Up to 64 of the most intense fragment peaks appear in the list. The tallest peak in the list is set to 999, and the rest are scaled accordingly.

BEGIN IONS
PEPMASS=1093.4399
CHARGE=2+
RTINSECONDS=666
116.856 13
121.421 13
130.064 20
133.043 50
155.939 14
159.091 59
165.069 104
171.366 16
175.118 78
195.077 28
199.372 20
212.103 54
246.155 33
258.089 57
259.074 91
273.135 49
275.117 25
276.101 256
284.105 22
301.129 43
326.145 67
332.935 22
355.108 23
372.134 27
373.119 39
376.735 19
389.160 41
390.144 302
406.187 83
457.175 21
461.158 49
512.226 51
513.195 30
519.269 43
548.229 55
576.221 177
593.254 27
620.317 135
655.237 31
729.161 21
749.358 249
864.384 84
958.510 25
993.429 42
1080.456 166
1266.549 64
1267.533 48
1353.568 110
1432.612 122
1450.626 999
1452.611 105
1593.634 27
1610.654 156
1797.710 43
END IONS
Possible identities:
1. M[Oxidation]QNWC[Carbamidomethyl]PSWSEDETLC[Carbamidomethyl]AR | 99%
PTMs: oxidation on M1, carbamidomethylation on C5 and carbamidomethylation on C15 | Calculated monoisotopic mass: 2184.8663 Da | Mass error: -0.5 ppm | Explained intensity: 85% | Bond coverage: 15 of 16 | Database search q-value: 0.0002 | Observed mass: 2184.865 Da | Residues whose order the peaks leave open: M1-Q2
Peak assignments:
mz,ion
133.043,Imm-C(cam)
159.091,Imm-W
175.118,y1
212.103,b2-CH4SO
246.155,y2
258.089,b2-H2O
259.074,b2-NH3
273.135,int NW-CO
276.101,b2
301.129,int NW
326.145,b3-CH4SO
372.134,b3-H2O
373.119,b3-NH3
389.160,y3-NH3
390.144,b3
406.187,y3
461.158,int NWC[Carbamidomethyl]
512.226,b4-CH4SO
519.269,y4
548.229,a4
576.221,b4
620.317,y5
749.358,y6
864.384,y7
993.429,y8
1080.456,y9
1266.549,y10
1353.568,y11
1432.612,y12-H2O
1450.626,y12
1593.634,y13-NH3
1610.654,y13

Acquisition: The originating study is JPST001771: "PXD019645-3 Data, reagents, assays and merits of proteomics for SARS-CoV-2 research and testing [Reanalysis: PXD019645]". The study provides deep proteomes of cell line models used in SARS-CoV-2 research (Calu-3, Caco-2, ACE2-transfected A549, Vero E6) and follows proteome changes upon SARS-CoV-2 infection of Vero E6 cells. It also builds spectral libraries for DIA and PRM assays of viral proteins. The peptides result from digestion with trypsin. What were the spectra measured on? Orbitrap Fusion Lumos.